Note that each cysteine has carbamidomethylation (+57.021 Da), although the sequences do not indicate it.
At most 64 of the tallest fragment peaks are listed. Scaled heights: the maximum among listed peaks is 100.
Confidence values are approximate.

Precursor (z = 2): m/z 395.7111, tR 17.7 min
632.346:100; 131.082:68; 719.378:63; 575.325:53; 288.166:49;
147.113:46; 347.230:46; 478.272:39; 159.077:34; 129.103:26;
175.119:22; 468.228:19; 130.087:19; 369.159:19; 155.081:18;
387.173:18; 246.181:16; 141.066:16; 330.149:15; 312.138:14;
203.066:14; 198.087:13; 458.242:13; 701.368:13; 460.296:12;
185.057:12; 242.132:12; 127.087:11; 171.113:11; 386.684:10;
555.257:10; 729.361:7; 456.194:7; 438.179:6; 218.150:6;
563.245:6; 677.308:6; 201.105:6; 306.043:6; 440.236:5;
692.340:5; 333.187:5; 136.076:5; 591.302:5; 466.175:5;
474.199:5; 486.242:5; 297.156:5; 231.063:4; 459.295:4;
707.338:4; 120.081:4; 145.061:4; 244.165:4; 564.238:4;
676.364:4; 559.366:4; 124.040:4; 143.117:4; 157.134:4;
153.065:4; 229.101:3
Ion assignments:
- y1 +K, 147.113
- y2 +V, 246.181
- y3 +T, 347.230
- y4 +M, 478.272
- y5 +P, 575.325
- y5 2+, 288.166
- y6 +G, 632.346
- y7 +S, 719.378
- b2 +AS, 159.077
- y1-H2O, 129.103
- y1-NH3, 130.087
- y7-H2O, 701.368
- b2-H2O, 141.066
- b3-H2O, 198.087
- a2, 131.082
- int GP-CO, 127.087
- int SG, 145.061
- int GP, 155.081
- int PM-CO, 201.105
- int PM, 229.101
- int PMT-H2O, 312.138
- int PMT, 330.149
- int GPMT, 387.173
Possible peptides:
1. ASGPMTVK (0.99)
Mods: none
Theoretical neutral mass: 789.4055 Da
Error: +2.7 ppm
Bonds covered: 7 of 7
Stretches of unproven order: none

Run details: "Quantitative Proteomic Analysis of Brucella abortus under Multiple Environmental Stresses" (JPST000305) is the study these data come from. Species sampled: Brucella abortus. Sample details: strain: 104-M; material: cells. Digestion: trypsin. Acquired on Q Exactive.